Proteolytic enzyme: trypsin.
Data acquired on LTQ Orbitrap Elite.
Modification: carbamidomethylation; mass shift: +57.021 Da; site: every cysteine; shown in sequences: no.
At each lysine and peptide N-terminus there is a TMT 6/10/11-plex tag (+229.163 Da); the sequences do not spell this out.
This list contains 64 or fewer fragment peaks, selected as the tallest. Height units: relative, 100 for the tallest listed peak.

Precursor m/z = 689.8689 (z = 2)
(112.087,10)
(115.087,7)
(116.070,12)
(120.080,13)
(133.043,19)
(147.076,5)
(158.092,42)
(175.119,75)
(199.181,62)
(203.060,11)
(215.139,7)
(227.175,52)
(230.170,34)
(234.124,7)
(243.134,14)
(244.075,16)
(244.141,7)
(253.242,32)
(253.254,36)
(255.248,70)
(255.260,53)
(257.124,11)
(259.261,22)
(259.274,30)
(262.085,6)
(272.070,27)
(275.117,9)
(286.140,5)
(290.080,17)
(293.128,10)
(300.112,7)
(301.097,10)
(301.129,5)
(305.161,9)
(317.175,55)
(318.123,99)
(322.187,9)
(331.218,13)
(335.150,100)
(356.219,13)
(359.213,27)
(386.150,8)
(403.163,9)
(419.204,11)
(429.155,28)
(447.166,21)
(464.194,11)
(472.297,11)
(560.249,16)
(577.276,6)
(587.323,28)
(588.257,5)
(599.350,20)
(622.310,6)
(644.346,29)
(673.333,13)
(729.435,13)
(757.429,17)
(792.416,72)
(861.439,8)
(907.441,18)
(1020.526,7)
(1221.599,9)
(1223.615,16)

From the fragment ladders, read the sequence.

The neutral mass of the precursor (m/z 689.8689, 2+) is 1377.723 Da.

The y series is read from the C-terminus and starts from water plus a proton (19.018):
y1 175.119: +156.101 = R
y2 322.187: +147.068 = F
y4 622.310: +300.123 = perhaps H + Y, or N + W (order unknown)
y6 792.416: +170.106 = perhaps A + V, or G + L/I (order unknown)
y7 907.441: +115.025 = a mass that would fit D
y8 1020.526: +113.085 = L/I
Remainder from the last y ion to MH+: 358.20 = E with the terminal +229.16

b ions read from the N-terminal end; the starting point is a proton (1.007):
b1 359.213: +358.206 = E with the terminal +229.16
b2 472.297: +113.084 = L/I
b3 587.323: +115.026 = a mass that would fit D
b4 644.346: +57.023 = G
b5 757.429: +113.083 = L/I

From these steps alone: EL[gap 115.026]GL[gap 300.123]FR. Any L could be I.

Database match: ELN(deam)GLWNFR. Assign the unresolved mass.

- N(deam): calculated 115.027, observed 115.026
- WN: calculated 300.122, observed 300.123
Calculated mass 1377.724 Da; observed 1377.723 Da.

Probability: 99%
Fragment annotation:
175.12: y1
792.42: y6
158.09: y1-NH3
230.17: tag ion
644.35: b4
587.32: b3
359.21: b1
907.44: y7
757.43: b5
729.44: a5
331.22: a1
120.08: imm. F
419.20: y3-NH3
472.30: b2
112.09: imm. R-NH3
305.16: y2-NH3
322.19: y2
1020.53: y8
622.31: y4
286.14: int. LN(deam)G